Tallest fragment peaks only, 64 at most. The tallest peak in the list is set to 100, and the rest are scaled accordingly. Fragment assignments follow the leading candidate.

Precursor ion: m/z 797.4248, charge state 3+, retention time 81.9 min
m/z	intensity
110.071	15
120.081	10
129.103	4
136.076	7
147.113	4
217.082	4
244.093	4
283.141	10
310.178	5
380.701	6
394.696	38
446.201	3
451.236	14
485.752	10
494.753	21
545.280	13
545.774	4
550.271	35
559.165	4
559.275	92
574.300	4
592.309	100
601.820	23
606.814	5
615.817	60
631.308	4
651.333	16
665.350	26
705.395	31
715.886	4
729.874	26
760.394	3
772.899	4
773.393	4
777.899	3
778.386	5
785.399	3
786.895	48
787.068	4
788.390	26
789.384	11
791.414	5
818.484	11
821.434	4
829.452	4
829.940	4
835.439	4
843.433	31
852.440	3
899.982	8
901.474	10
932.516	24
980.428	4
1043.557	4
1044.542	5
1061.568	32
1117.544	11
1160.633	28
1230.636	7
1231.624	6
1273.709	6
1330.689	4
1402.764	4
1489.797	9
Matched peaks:
110.071: immonium H
120.081: immonium F
129.103: y1-H2O
136.076: immonium Y
147.113: y1
217.082: internal-SE
244.093: internal-EN
283.141: internal-PGQ
310.178: y2
394.696: b6(2+)
446.201: internal-PGQY
451.236: b7(2+)
485.752: b8-H2O(2+)
494.753: b8(2+)
550.271: b9-H2O(2+)
559.275: b9(2+)
592.309: y5
606.814: b10-H2O(2+)
615.817: b10(2+)
651.333: b5
665.350: b11(2+)
705.395: y6
729.874: b12(2+)
760.394: a6
777.899: b13-H2O(2+)
778.386: b13-NH3(2+)
786.895: b13(2+)
788.390: b6
791.414: parent-H2O(3+)
818.484: y7
843.433: b14(2+)
899.982: b15(2+)
901.474: b7
932.516: y8
1043.557: y9-H2O
1044.542: y9-NH3
1061.568: y9
1117.544: b9
1160.633: y10
1230.636: b10
1273.709: y11
1402.764: y12
1489.797: y13
Plausible peptides:
1. RPSFYHLSEIVENLLPGQYK | 0.99
Theoretical neutral mass: 2389.2430 Da
Backbone bonds with an ion: 13 of 19
Taxon: Mus musculus

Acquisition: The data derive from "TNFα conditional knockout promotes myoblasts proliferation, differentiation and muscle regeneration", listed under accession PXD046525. Sample source (organism): Mus musculus. Sample details: material: primary myoblasts; genotype: floxed control (Tnf flox); time: 2 days differentiation; extract: cytoplasmic protein fraction. The peptides result from digestion with trypsin. MS2 spectra: HCD, acquired on Orbitrap Exploris 480.